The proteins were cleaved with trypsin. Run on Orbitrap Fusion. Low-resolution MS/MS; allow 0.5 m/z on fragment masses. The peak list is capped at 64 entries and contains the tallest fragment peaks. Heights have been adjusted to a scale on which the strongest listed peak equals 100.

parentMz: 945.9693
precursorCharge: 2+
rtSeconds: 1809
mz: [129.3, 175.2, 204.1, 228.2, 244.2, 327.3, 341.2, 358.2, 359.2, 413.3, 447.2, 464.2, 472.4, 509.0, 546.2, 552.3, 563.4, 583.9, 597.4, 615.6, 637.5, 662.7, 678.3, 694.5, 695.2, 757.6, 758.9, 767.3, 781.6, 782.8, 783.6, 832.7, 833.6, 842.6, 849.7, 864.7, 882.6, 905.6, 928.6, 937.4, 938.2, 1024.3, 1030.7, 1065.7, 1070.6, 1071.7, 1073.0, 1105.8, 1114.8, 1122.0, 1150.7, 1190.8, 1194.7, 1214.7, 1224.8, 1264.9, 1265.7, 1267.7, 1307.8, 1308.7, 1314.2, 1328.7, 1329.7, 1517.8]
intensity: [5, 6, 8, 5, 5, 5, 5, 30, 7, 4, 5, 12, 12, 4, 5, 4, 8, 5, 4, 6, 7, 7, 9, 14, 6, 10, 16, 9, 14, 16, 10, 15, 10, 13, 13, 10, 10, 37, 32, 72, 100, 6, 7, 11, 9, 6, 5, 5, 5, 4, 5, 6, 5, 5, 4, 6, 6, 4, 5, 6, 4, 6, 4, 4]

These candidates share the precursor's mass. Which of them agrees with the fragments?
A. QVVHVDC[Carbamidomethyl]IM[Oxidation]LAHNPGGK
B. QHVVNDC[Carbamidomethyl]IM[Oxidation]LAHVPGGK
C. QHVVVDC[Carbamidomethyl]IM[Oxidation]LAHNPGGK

A

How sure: 0.99
Peak labels: y2 = 204.1 | b2 = 228.2 | y3-NH3 = 244.2 | b3 = 327.3 | y4-NH3 = 341.2 | y4 = 358.2 | y4 isotope = 359.2 | b4-NH3 = 447.2 | b4 = 464.2 | y5 = 472.4 | b5-NH3 = 546.2 | b5 = 563.4 | b6 = 678.3 | b13++ = 767.3 | y14++ = 782.8 | y15++ = 832.7 | precursor-H2O++ = 937.4 | a9 = 1070.6 | b10-NH3 = 1194.7 | y12 = 1328.7 | y12 isotope = 1329.7